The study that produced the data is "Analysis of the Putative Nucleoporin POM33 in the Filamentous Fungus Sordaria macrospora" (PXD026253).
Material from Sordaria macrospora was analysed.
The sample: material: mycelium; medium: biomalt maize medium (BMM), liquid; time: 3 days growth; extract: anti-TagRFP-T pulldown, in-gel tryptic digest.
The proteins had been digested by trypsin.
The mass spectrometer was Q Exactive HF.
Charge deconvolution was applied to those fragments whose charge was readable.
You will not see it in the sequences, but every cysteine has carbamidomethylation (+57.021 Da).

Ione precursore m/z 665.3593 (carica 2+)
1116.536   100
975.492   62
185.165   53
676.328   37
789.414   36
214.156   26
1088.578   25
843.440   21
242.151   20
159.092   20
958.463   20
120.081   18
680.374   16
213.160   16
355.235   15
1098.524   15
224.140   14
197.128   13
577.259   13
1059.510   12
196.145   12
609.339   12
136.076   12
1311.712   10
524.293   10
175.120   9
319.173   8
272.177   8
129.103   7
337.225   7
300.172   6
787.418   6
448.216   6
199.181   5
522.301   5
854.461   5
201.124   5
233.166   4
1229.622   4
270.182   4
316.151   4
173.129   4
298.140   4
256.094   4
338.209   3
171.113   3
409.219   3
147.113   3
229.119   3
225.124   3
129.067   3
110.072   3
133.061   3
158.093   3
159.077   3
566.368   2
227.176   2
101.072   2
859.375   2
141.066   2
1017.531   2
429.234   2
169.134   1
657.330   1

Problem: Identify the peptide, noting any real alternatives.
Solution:
* QLIWIVEEGSR: 99%

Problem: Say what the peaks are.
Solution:
y(8)	975.492
IV-CO internal	185.165
y(6)	676.328
y(7)	789.414
a(2)	214.156
y(9)	1088.578
b(2)	242.151
immonium W	159.092
y(8)-NH3	958.463
IV internal	213.160
b(3)	355.235
b(2)-H2O	224.140
y(5)	577.259
b(4)-NH3	524.293
y(1)	175.120
y(3)	319.173
IW-CO internal	272.177
b(3)-H2O	337.225
IW internal	300.172
y(4)	448.216
LI-CO internal	199.181
VE-CO internal	201.124
b(3)-NH3	338.209
VE internal	229.119
b(2)-NH3	225.124
y(1)-NH3	158.093
LI internal	227.176
a(1)	101.072

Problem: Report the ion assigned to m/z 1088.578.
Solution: The m/z 1088.578 peak is y(9), meaning the last 9 residues (IWIVEEGSR), charge 1+.